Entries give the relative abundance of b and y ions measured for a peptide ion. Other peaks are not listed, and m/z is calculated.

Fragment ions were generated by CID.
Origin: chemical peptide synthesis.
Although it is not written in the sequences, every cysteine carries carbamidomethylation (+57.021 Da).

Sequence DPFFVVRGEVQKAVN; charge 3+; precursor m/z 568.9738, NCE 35
[213.087,6] b2; [216.134,1] y4(2+); [232.129,1] y2; [280.164,1] y5(2+); [303.166,1] y3; [329.698,2] y6(2+)
[360.155,28] b3; [394.219,1] y7(2+); [431.235,18] b7(2+); [431.261,18] y4; [459.745,2] b8(2+); [500.780,17] y9(2+)
[507.224,23] b4; [524.267,11] b9(2+); [550.315,37] y10(2+); [559.320,11] y5; [573.801,1] b10(2+); [599.849,98] y11(2+)
[606.292,12] b5; [637.830,3] b11(2+); [658.388,8] y6; [673.383,100] y12(2+); [701.878,2] b12(2+); [705.361,4] b6
[737.396,8] b13(2+); [746.917,98] y13(2+); [786.930,31] b14(2+); [787.431,32] y7; [795.444,1] y14(2+); [844.452,7] y8
[861.462,1] b7; [918.483,1] b8; [1000.553,1] y9; [1047.526,3] b9; [1099.622,1] y10; [1146.594,1] b10
[1198.690,1] y11; [1274.653,1] b11; [1402.748,1] b12

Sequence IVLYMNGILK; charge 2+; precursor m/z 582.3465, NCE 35
[213.160,33] b2; [260.197,3] y2; [326.244,21] b3; [338.197,1] y6(2+); [373.281,5] y3; [430.302,5] y4
[476.270,33] y8(2+); [489.307,13] b4; [544.345,15] y5; [620.348,6] b5; [675.386,27] y6; [734.391,6] b6
[791.412,2] b7; [838.449,40] y7; [904.496,3] b8; [951.533,100] y8; [1017.580,7] b9; [1050.602,3] y9

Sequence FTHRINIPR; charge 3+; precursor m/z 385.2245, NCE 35
[136.589,1] y2(2+); [175.119,2] y1; [193.132,1] y3(2+); [249.123,11] b2; [250.153,1] y4(2+); [272.172,6] y2
[306.695,1] y5(2+); [328.187,3] b5(2+); [385.209,1] b6(2+); [385.256,1] y3; [441.751,3] b7(2+); [453.275,100] y7(2+)
[490.277,1] b8(2+); [499.299,5] y4; [503.799,45] y8(2+); [542.283,1] b4; [612.383,2] y5; [655.367,1] b5
[769.410,1] b6; [882.494,1] b7

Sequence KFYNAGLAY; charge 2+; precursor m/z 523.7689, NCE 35
[182.081,41] y1; [253.118,32] y2; [276.171,2] b2; [277.142,1] b4(2+); [341.171,1] b6(2+); [366.202,2] y3
[397.713,5] b7(2+); [423.224,7] y4; [433.232,27] b8(2+); [439.234,9] b3; [494.261,7] y5; [553.277,4] b4
[608.304,9] y6; [624.314,9] b5; [681.336,4] b6; [771.367,3] y7; [794.420,60] b7; [865.457,100] b8
[918.436,1] y8

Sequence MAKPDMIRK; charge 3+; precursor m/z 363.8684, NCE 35
[147.113,1] y1; [152.111,1] y2(2+); [166.094,1] b3(2+); [203.085,2] b2; [208.653,1] y3(2+); [214.620,1] b4(2+)
[272.133,1] b5(2+); [274.173,51] y4(2+); [303.214,3] y2; [331.180,1] b3; [331.686,1] y5(2+); [337.654,1] b6(2+)
[380.213,14] y6(2+); [394.196,1] b7(2+); [416.298,7] y3; [428.233,1] b4; [444.260,15] y7(2+); [472.246,4] b8(2+)
[479.779,100] y8(2+); [543.260,16] b5; [547.338,3] y4; [662.365,1] y5; [674.300,1] b6; [759.418,10] y6
[787.384,1] b7

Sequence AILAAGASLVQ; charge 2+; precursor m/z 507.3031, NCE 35
[147.076,8] y1; [185.128,5] b2; [246.145,13] y2; [298.213,13] b3; [359.229,12] y3; [369.250,24] b4
[440.287,57] b5; [446.261,92] y4; [497.308,11] b6; [517.298,7] y5; [568.345,100] b7; [574.320,71] y6
[645.357,40] y7; [655.377,19] b8; [716.394,20] y8; [768.461,12] b9; [829.478,7] y9; [867.530,83] b10
[942.562,1] y10

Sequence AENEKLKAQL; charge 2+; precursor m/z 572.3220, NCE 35
[201.087,19] b2; [260.160,7] y2; [315.130,7] b3; [331.198,12] y3; [343.179,1] b6(2+); [350.739,2] y6(2+)
[407.227,5] b7(2+); [415.261,4] y7(2+); [442.745,8] b8(2+); [444.173,24] b4; [459.293,44] y4; [472.282,100] y8(2+)
[506.775,42] b9(2+); [536.803,19] y9(2+); [572.267,1] b5; [572.377,1] y5; [685.352,39] b6; [700.472,38] y6
[813.446,33] b7; [829.514,14] y7; [884.484,23] b8; [943.557,19] y8; [1012.542,1] b9; [1072.600,1] y9

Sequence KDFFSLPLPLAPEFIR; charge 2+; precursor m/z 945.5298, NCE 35
[288.203,1] y2; [391.198,1] b3; [435.271,3] y3; [471.774,1] y8(2+); [523.289,1] b9(2+); [528.316,1] y9(2+)
[538.266,2] b4; [564.314,1] y4; [576.842,1] y10(2+); [579.832,1] b10(2+); [615.350,1] b11(2+); [625.298,2] b5
[633.384,1] y11(2+); [661.367,13] y5; [728.398,1] b13(2+); [732.404,6] y6; [738.382,31] b6; [750.435,1] y13(2+)
[801.932,1] b14(2+); [823.969,1] y14(2+); [835.435,1] b7; [845.488,1] y7; [858.474,1] b15(2+); [881.482,1] y15(2+)
[942.541,1] y8; [948.519,1] b8; [1045.572,1] b9; [1055.625,3] y9; [1152.678,100] y10; [1158.656,4] b10
[1229.693,9] b11; [1265.762,7] y11; [1326.746,1] b12; [1352.794,8] y12; [1455.788,1] b13; [1499.862,2] y13
[1602.857,1] b14; [1646.930,1] y14; [1715.941,1] b15; [1761.957,1] y15